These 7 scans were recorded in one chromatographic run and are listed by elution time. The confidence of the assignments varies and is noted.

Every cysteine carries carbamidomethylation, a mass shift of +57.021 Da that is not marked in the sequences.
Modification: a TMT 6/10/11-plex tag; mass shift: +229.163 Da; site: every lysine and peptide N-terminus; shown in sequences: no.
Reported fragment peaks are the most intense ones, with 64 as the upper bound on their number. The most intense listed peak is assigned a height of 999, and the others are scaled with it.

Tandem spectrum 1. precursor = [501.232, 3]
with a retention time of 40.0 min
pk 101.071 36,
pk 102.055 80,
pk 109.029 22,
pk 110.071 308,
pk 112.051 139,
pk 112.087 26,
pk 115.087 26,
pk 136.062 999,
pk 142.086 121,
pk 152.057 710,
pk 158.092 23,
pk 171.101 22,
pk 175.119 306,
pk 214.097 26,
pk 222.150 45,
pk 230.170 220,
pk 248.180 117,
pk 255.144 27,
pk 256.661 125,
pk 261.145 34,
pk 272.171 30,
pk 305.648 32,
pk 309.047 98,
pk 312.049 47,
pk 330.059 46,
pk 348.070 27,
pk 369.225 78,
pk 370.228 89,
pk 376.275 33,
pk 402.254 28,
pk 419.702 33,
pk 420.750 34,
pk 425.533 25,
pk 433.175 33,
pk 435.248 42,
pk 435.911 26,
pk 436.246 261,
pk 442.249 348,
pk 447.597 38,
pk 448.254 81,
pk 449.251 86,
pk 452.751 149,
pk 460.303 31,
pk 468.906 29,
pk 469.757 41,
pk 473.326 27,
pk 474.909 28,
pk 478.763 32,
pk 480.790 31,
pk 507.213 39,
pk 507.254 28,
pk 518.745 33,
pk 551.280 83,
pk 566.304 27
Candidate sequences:
- GRS[+79.9663]VEQS[+79.9663]PPR [good, 90%]
Bonds covered: 6 of 9 | Source protein: Dapper homolog 3 (Dact3, Q0PHV7) | Precursor neutral mass: 1500.674 Da
Ions assigned: imm Q 101.071; imm E 102.055; imm R-NH3 112.087; y(1)-NH3 158.092; y(1) 175.119; b(2)++ 222.150; tag ion 230.170; y(2)-NH3 255.144; b(3)-H3PO4++ 256.661; y(2) 272.171; b(3)++ 305.648; y(3) 369.225; b(5)++ 419.702; y(5)-H3PO4 566.304

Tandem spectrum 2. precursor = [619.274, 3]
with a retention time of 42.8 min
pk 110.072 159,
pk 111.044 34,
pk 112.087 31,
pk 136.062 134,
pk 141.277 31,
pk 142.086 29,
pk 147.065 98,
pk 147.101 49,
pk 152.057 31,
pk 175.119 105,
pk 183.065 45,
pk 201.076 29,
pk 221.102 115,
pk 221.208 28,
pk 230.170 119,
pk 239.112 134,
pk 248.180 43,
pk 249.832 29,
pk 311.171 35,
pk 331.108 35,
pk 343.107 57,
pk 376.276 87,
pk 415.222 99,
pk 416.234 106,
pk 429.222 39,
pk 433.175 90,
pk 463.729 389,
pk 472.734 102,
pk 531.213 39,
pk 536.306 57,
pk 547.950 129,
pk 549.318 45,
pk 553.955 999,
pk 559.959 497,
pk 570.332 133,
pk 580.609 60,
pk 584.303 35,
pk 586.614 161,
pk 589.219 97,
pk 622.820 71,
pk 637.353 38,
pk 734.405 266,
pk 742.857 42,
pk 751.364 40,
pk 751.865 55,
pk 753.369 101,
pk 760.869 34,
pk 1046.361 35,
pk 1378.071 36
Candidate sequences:
- ADSRS[+79.9663]ES[+79.9663]PTCK [tentative, 50%]
- ADS[+79.9663]RSES[+79.9663]PTCK [speculative, 35%]
- other [speculative, 15%]
Source protein: FXYD domain-containing ion transport regulator 7 (Fxyd7, P59648) | Precursor neutral mass: 1854.800 Da
Ions assigned, assuming the first: imm R-NH3 112.087; tag ion 230.170; y(1) 376.276; b(2) 416.234; b(6)-H3PO4++ 429.222; y(2) 536.306; p-H3PO4+++ 586.614; y(3) 637.353; y(4) 734.405

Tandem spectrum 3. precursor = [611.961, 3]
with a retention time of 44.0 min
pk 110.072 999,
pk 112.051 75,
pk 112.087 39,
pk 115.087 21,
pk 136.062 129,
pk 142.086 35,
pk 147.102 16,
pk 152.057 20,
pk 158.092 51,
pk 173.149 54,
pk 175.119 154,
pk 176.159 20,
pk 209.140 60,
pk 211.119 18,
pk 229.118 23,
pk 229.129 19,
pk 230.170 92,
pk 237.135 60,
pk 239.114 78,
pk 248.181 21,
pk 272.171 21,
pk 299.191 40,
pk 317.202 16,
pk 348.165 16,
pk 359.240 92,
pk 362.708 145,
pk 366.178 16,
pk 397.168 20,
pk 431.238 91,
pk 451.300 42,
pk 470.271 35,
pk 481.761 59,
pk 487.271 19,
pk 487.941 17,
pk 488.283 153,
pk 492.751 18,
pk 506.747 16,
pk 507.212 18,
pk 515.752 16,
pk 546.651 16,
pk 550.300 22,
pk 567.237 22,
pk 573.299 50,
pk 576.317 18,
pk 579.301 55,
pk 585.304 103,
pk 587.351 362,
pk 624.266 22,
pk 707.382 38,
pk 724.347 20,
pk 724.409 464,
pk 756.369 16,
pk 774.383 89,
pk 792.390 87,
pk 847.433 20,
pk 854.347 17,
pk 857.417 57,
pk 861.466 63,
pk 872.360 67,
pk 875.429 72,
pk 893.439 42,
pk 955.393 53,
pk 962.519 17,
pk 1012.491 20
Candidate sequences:
- S[+79.9663]TSATDTHHVELAR [tentative, 60%]
- STS[+79.9663]ATDTHHVELAR [speculative, 15%]
- ST[+79.9663]SATDTHHVELAR [speculative, 15%]
- STSAT[+79.9663]DTHHVELAR [speculative, 5%]
Source protein: Branched-chain alpha-ketoacid dehydrogenase kinase (Bckdk, O55028) | Precursor neutral mass: 1832.861 Da
Ions assigned, assuming the first: imm H 110.072; imm R-NH3 112.087; y(1)-NH3 158.092; y(1) 175.119; internal-HV-CO 209.140; internal-TH-CO 211.119; internal-VE 229.118; y(2)-NH3 229.129; tag ion 230.170; internal-HV 237.135; internal-TH 239.114; internal-HVE-H2O 348.165; y(3) 359.240; y(6)++ 362.708; internal-HVE 366.178; b(1) 397.168; y(7)++ 431.238; y(4)-H2O 470.271; y(8)++ 481.761; b(3)-H3PO4 487.271; y(4) 488.283; b(8)-H3PO4++ 506.747; b(3)-H2O 567.237; p-H3PO4+++ 579.301; y(5) 587.351; b(9)++ 624.266; y(6)-NH3 707.382; y(6) 724.409; b(6)-H3PO4 774.383; b(6)-H2O 854.347; y(7) 861.466; b(6) 872.360; b(7)-H3PO4 875.429; b(7)-H2O 955.393; y(8) 962.519; b(8)-H3PO4 1012.491

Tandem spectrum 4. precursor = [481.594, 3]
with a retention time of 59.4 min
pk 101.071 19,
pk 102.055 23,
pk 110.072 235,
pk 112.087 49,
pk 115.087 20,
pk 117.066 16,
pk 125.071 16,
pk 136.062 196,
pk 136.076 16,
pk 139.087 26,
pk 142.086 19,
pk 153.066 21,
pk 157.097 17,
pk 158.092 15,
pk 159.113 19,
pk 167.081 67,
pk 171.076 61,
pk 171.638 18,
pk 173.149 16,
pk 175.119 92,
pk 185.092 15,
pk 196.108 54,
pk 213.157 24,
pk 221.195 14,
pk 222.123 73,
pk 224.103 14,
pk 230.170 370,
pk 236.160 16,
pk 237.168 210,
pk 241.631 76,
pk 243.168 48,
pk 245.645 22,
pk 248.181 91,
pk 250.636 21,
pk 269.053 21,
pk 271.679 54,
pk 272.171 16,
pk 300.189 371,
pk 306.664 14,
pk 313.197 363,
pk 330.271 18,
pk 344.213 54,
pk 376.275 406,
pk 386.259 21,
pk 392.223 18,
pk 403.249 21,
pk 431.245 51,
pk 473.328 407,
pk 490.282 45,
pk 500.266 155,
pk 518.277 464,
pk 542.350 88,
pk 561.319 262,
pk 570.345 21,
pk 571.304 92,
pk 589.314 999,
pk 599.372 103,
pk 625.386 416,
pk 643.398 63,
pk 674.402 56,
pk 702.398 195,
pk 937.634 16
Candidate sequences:
- NSSAITS[+79.9663]PK [firm, 98%]
Bonds covered: 7 of 8 | Source protein: Calcium/calmodulin-dependent protein kinase type II subunit beta (Camk2b, P28652) | Precursor neutral mass: 1441.760 Da
Ions assigned: tag ion 230.170; y(2)++ 237.168; internal-TS[+79.9663] 269.053; y(3)-H3PO4++ 271.679; b(1) 344.213; y(1) 376.275; a(2) 403.249; b(2) 431.245; y(2) 473.328; a(3) 490.282; b(3)-H2O 500.266; b(3) 518.277; y(3)-H3PO4 542.350; a(4) 561.319; b(4)-H2O 571.304; b(4) 589.314; y(4)-H3PO4 643.398; a(5) 674.402; b(5) 702.398

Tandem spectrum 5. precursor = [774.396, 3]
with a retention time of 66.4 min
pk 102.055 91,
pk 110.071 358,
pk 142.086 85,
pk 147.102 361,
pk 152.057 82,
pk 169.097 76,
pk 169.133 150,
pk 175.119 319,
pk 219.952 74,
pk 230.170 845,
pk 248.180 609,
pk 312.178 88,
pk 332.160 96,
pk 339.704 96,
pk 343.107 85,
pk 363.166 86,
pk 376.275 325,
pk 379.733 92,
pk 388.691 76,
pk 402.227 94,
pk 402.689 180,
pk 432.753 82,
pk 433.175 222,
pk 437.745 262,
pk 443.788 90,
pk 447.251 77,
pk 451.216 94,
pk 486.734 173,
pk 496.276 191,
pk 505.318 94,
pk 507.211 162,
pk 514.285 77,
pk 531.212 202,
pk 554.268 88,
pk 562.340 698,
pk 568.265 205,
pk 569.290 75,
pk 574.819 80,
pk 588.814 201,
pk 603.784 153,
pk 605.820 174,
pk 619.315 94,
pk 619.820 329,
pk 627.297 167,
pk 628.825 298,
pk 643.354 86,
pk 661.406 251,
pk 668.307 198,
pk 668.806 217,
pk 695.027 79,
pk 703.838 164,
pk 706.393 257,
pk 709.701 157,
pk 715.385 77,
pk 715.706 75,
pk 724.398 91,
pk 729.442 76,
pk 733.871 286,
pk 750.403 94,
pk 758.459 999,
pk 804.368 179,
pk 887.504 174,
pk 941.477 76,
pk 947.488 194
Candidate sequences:
- RGS[+79.9663]GHPAYAEVEPVGEK [firm, 99%]
Bonds covered: 12 of 16 | Source protein: Plexin domain-containing protein 2 (Plxdc2, Q9DC11) | Precursor neutral mass: 2320.166 Da
Ions assigned: imm E 102.055; imm H 110.071; internal-PA 169.097; tag ion 230.170; internal-PAY 332.160; y(1) 376.275; y(5)++ 379.733; b(6)-H3PO4++ 402.227; b(5)++ 402.689; b(7)-H3PO4++ 437.745; b(6)++ 451.216; b(7)++ 486.734; y(2) 505.318; y(3) 562.340; b(8)++ 568.265; b(9)++ 603.784; b(10)-H3PO4++ 619.315; y(4) 661.406; b(10)++ 668.307; b(10)++ 13C 668.806; b(5)-H3PO4 706.393; y(12)-H2O++ 750.403; y(5) 758.459; b(5) 804.368; y(6) 887.504

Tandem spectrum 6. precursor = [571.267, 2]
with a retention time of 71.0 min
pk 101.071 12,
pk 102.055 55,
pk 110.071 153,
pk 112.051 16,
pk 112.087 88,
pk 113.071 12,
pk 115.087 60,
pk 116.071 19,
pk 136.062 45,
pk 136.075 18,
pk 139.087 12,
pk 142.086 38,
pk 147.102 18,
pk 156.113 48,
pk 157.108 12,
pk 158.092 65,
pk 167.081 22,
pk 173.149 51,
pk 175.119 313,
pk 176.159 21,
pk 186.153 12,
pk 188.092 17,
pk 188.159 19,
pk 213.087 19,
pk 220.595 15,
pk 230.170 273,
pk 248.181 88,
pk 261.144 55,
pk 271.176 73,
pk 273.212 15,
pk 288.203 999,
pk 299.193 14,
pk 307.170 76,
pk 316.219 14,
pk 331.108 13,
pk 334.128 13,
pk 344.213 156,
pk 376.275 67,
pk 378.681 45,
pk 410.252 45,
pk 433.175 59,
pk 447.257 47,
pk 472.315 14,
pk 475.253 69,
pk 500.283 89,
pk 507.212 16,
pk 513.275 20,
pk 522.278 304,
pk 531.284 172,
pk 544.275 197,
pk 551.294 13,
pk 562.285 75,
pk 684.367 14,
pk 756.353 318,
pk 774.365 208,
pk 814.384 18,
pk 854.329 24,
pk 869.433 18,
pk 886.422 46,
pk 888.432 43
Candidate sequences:
- NMS[+79.9663]PDLR [firm, 99%]
Bonds covered: 5 of 6 | Source protein: Gamma-adducin (Add3, Q9QYB5) | Precursor neutral mass: 1140.519 Da
Ions assigned: imm R-NH3 112.087; y(1)-H2O 157.108; y(1)-NH3 158.092; y(1) 175.119; internal-PD 213.087; tag ion 230.170; y(2)-NH3 271.176; y(2) 288.203; a(1) 316.219; b(1) 344.213; a(2) 447.257; b(2) 475.253; y(4) 500.283; p-H3PO4++ 522.278; b(3)-H3PO4 544.275; b(5)-H3PO4 756.353; b(5) 854.329; b(6)-H3PO4 869.433

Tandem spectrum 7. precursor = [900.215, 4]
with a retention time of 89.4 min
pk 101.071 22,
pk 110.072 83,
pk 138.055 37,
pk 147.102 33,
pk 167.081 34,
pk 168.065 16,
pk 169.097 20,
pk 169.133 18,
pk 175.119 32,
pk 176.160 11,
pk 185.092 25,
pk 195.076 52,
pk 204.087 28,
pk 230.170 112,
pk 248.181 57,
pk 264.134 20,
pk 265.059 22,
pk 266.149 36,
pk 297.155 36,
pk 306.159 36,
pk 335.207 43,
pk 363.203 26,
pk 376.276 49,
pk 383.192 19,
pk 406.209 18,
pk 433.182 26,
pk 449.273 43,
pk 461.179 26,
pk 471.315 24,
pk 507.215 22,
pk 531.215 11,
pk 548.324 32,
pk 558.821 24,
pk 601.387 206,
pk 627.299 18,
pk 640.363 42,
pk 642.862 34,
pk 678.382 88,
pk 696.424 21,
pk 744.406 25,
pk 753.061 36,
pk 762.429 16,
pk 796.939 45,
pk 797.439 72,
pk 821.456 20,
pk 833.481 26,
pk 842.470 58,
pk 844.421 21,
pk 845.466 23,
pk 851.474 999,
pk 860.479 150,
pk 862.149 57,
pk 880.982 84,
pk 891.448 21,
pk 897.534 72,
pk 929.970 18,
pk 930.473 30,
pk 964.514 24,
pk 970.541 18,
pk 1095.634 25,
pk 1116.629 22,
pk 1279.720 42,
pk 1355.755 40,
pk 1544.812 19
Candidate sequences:
- AAEEKEPAAPAS[+79.9663]PAPS[+79.9663]PVPSPTPAQPQK [good, 90%]
Bonds covered: 10 of 27 | Source protein: MAP7 domain-containing protein 1 (Map7d1, A2AJI0) | Precursor neutral mass: 3596.831 Da
Ions assigned: imm Q 101.071; tag ion 230.170; internal-PAP 266.149; internal-PAQ 297.155; y(1) 376.276; internal-PSPT 383.192; y(6)++ 449.273; internal-PS[+79.9663]PV 461.179; y(8)++ 548.324; b(6)++ 558.821; y(3) 601.387; y(10)++ 640.363; b(8)++ 642.862; b(9)++ 678.382; b(11)++ 762.429; b(12)-H3PO4++ 796.939; b(12)-H3PO4++ 13C 797.439; y(14)-H3PO4++ 821.456; b(13)-H3PO4++ 845.466; b(14)-H3PO4++ 880.982; y(6) 897.534; b(14)++ 929.970; b(14)++ 13C 930.473; y(8) 1095.634; b(6) 1116.629; y(10) 1279.720; b(9) 1355.755

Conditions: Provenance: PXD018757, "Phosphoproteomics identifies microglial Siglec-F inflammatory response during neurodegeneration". Organism: Mus musculus. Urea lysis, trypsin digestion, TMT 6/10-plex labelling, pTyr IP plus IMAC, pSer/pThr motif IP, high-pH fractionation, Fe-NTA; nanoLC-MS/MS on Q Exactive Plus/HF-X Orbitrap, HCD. Sample conditions: method: TMT labelled, phosphopeptide enrichment, LC-MS/MS. Protein cleavage by trypsin. Spectra were acquired by HCD fragmentation.